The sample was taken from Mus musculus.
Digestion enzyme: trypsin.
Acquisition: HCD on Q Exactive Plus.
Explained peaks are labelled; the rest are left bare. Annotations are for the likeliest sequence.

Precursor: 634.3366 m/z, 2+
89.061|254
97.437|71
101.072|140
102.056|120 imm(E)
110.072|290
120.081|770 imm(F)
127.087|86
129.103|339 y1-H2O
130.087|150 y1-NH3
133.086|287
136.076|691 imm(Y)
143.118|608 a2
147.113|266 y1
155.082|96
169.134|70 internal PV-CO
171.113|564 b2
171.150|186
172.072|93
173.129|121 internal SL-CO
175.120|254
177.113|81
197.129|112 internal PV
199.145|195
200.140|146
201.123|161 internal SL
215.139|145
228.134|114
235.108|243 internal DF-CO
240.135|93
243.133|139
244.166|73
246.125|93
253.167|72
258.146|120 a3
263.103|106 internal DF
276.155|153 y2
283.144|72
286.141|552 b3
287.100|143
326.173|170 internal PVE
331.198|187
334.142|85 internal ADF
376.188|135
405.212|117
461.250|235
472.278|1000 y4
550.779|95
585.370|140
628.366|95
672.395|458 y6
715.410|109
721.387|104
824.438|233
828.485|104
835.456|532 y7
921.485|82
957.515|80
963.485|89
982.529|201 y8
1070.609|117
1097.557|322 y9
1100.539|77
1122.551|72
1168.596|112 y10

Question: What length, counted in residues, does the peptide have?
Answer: Residue count: 11.

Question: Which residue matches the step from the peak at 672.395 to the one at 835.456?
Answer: The gap is 163.061, which matches tyrosine (Y), residue mass 163.063.

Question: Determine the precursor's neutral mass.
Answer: 1266.659 Da, from (m/z − 1.00728) × 2.

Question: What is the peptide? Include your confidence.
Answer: VADFYSLPVEK
Probability correct: 99%
Other contenders: -

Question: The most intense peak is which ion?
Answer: The signal at m/z 472.278 is annotated y4: the last 4 residues (PVEK), charge 1+.

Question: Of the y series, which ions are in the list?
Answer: y1, y2, y4, y6, y7, y8, y9 and y10.

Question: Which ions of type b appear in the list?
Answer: b2 and b3.

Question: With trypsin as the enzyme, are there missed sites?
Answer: Missed sites: 0.